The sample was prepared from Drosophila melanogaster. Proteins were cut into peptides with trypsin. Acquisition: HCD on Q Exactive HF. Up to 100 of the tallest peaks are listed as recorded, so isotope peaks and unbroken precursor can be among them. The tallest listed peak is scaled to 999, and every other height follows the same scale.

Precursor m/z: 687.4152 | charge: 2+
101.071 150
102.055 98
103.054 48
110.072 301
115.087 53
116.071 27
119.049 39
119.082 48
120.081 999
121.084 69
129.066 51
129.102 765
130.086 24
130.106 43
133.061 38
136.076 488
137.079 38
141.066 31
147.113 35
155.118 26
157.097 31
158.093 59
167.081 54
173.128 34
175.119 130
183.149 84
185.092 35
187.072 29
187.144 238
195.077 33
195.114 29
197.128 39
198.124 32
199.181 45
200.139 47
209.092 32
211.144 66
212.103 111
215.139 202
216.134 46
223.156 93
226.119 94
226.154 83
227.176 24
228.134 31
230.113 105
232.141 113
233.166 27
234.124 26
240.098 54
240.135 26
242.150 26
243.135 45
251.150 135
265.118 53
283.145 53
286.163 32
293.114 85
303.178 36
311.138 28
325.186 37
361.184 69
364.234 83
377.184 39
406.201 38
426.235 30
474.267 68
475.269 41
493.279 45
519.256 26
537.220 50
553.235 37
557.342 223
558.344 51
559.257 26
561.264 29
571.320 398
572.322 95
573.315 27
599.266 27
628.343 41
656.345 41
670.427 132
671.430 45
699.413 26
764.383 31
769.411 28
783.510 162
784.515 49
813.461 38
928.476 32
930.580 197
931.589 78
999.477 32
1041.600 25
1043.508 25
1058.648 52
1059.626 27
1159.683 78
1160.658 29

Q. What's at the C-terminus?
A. Arginine, R.

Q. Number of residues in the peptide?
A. A total of 12 residues.

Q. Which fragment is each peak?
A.
m/z 175.12: y1 +R
m/z 557.34: y5
m/z 670.43: y6 +L
m/z 783.51: y7 +L
m/z 930.58: y8 +F
m/z 1058.65: y9 +Q
m/z 1159.68: y10 +T
m/z 215.14: b2 +TL
m/z 158.09: y1-17
m/z 197.13: b2-18
m/z 426.24: b4-18
m/z 187.14: a2
m/z 377.18: int. TQF
m/z 101.07: Imm-Q
m/z 120.08: Imm-F
m/z 121.08: Imm-F isotope
m/z 558.34: y5 isotope
m/z 671.43: y6 isotope
m/z 784.52: y7 isotope
m/z 931.59: y8 isotope

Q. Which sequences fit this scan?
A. TLTQFLLPLATR
Match probability: 0.99
Other candidates: none